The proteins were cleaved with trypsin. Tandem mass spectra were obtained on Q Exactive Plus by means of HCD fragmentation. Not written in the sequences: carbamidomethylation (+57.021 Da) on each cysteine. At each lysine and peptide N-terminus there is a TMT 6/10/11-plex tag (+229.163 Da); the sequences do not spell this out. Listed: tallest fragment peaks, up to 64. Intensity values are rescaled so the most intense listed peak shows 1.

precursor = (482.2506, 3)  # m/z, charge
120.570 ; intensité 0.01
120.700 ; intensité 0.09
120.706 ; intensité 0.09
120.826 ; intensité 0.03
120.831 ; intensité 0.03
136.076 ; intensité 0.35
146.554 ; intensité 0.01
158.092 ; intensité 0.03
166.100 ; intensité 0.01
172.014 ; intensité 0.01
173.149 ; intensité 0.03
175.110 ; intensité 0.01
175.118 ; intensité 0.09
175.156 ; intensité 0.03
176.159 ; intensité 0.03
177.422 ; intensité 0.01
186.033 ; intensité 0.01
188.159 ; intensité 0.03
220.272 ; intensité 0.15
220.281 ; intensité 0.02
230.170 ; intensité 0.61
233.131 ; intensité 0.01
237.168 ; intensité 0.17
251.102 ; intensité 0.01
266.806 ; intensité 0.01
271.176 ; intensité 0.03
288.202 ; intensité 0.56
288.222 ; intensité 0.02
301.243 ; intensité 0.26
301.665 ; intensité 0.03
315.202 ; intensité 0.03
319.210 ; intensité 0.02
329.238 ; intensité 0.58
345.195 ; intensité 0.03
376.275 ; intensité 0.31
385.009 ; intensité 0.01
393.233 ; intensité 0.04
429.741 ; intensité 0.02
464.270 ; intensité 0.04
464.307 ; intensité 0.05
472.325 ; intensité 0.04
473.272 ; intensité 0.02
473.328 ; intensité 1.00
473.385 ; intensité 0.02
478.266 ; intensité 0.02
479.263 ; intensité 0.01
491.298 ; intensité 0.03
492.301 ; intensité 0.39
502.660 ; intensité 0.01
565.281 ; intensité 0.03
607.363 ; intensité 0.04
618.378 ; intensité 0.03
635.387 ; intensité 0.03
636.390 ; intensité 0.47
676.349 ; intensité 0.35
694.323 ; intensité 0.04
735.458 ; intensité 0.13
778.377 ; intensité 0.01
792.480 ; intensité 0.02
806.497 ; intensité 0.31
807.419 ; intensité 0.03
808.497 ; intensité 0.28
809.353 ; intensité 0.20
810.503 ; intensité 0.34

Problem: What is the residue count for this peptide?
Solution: 8 residues long.

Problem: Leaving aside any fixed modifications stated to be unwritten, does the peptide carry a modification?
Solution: Negative.

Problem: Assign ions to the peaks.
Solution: 136.076 immonium Y | 230.170 intact tag | 237.168 y2++ | 345.195 b1 | 376.275 y1 | 473.328 y2 | 565.281 b3 | 618.378 y3-H2O | 636.390 y3 | 694.323 b4 | 809.353 b5

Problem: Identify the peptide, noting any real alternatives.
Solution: DYGEDYPK (prob. 99%)

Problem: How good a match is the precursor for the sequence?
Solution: From the calculated m/z, 482.2502, an error of +0.8 ppm follows.

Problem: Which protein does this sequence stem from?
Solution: Homocysteine biosynthesis enzyme sulfur-incorporation domain-containing protein (DQK91_03270, A0A6P1ZK58), residues 330 to 337.

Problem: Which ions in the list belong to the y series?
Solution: y1, y2 and y3.

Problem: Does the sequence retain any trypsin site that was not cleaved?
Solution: Count: 0.